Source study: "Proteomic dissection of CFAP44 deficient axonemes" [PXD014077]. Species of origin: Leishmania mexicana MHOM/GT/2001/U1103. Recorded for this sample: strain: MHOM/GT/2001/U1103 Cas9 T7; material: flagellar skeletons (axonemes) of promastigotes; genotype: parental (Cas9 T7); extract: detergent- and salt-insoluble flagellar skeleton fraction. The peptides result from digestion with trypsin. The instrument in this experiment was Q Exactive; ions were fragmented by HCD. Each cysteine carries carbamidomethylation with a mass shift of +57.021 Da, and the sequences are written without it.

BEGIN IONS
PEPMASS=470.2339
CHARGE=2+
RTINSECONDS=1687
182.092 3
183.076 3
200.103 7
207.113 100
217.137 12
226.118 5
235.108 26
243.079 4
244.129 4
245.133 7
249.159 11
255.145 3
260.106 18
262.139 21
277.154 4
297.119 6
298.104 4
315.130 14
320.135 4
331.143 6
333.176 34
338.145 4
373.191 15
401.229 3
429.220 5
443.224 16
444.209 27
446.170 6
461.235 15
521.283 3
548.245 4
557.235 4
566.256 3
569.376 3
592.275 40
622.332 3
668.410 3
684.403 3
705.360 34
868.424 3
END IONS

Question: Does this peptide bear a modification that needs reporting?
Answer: Nope.

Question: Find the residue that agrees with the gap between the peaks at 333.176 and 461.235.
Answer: Gap: 128.059 | Match: glutamine (Q) | Residue mass: 128.059

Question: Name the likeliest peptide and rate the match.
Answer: AYLMQADK (confident, 99%)

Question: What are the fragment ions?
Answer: a(2) 207.113, y(5) 592.275, y(6) 705.360, y(3) 333.176, y(4)-NH3 444.209, b(2) 235.108, y(2) 262.139, int. MQ 260.106, y(4)-H2O 443.224, y(4) 461.235, int. LMQ 373.191, int. QAD 315.130, int. LM-CO 217.137, int. YL-CO 249.159, int. LM 245.133, int. QA 200.103, int. MQA 331.143, int. MQAD 446.170, y(2)-H2O 244.129, int. YL 277.154, y(7) 868.424

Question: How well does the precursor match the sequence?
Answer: With a calculated m/z of 470.2339, the error comes to +0.1 ppm.

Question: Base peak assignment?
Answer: The peak at m/z 207.113 belongs to a(2), i.e. the first 2 residues (AY), charge 1+, minus CO.

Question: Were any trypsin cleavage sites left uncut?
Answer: The peptide contains none.